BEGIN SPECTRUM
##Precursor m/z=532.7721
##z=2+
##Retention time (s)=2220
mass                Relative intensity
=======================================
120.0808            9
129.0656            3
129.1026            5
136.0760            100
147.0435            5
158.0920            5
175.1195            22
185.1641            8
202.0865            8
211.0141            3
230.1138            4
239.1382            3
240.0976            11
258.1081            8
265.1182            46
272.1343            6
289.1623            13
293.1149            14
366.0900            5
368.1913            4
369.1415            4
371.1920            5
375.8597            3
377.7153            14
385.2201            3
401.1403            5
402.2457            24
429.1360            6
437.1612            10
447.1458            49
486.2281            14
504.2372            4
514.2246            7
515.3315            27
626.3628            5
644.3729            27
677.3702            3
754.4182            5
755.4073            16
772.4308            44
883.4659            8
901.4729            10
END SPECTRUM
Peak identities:
Imm-Y 136.0760
y1-NH3 158.0920
y1 175.1195
EQ-CO internal 230.1138
EQ-H2O internal 240.0976
EQ internal 258.1081
a2 265.1182
y2-NH3 272.1343
y2 289.1623
b2 293.1149
QEI internal 371.1920
y6-H2O 2+ 377.7153
y3-NH3 385.2201
y3 402.2457
y4 515.3315
y5-H2O 626.3628
y5 644.3729
y6-H2O 754.4182
y6-NH3 755.4073
y6 772.4308
y7-H2O 883.4659
y7 901.4729
Call: YEQEIINR (99%)
Chemical formula: C46H73N13O16 | Intensity explained: 73% | Precursor neutral mass: 1063.530 Da | Stretches of unproven order: none

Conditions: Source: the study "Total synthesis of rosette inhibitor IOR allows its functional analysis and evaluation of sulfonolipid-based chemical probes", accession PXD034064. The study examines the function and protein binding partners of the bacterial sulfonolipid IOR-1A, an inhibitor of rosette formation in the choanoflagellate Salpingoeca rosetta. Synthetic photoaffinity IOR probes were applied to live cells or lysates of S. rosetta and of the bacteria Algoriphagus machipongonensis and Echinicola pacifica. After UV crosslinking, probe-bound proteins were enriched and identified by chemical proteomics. Digestion: trypsin.